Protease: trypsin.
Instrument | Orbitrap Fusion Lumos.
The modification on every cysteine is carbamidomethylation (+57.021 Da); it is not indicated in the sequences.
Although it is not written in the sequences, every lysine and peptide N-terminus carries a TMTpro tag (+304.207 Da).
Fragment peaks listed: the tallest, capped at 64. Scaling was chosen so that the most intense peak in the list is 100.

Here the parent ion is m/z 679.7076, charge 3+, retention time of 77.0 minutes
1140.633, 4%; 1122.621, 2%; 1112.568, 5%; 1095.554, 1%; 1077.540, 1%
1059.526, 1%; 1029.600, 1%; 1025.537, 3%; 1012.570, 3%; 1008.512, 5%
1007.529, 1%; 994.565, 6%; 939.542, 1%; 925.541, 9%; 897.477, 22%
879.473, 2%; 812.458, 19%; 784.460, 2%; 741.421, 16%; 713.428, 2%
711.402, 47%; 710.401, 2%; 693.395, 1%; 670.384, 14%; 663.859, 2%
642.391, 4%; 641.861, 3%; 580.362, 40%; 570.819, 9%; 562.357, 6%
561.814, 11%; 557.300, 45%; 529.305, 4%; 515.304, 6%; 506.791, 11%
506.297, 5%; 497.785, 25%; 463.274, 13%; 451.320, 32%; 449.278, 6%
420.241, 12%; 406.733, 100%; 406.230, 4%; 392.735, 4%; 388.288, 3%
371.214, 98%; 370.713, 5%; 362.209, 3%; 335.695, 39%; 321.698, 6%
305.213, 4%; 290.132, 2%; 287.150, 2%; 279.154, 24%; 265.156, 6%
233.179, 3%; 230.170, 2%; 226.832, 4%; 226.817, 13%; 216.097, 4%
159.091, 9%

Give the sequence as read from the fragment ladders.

The precursor's neutral mass is 2036.101 Da, given m/z 679.7076 and charge 3+.

y series, C-terminal end first, starting from the mass of water plus a proton (19.018):
y1 451.320: +432.302 = K(+304.21)
y2 580.362: +129.042 = E
y3 711.402: +131.040 = M
y4 897.477: +186.075 = W
y5 1025.537: +128.060 = Q
y6 1112.568: +87.031 = S
From: last y ion; to: whole peptide (MH+); difference: 924.54 = residues not identified by this step

Starting from a proton (1.007), the b series reads from the N-terminus:
b1 420.241: +419.234 = D with the terminal +304.21
b2 557.300: +137.059 = H
b3 670.384: +113.084 = L/I
b4 741.421: +71.037 = A
b5 812.458: +71.037 = A
b6 925.541: +113.083 = L/I
b7 1012.570: +87.029 = S
b8 1140.633: +128.063 = Q

The spectrum is assigned to DHLAALSQWMEK, calculated mass 2036.101 Da. The masses do not tell L from I, so that choice is not read from the ladders.

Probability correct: 99%
Fragment ions: y1+ = 451.32, y2+ = 580.36, y3+ = 711.40, y4+ = 897.48, y5+ = 1025.54, y6+ = 1112.57, b1+ = 420.24, b2+ = 557.30, b2++ = 279.15, b3+ = 670.38, b3++ = 335.70, b4+ = 741.42, b4++ = 371.21, b5+ = 812.46, b5++ = 406.73, b6+ = 925.54, b6++ = 463.27, b7+ = 1012.57, b7++ = 506.79, b8+ = 1140.63, b8++ = 570.82, b9++ = 663.86, y2-H2O+ = 562.36, y3-H2O+ = 693.40, y4-H2O+ = 879.47, y5-H2O+ = 1007.53, y5-NH3+ = 1008.51, y6-NH3+ = 1095.55, b4-H2O++ = 362.21, b7-H2O+ = 994.57, b7-H2O++ = 497.79, b8-H2O+ = 1122.62, b8-H2O++ = 561.81, a2+ = 529.31, a3+ = 642.39, a4+ = 713.43, a5+ = 784.46, internal-SQ = 216.10, imm W = 159.09, whole tag = 305.21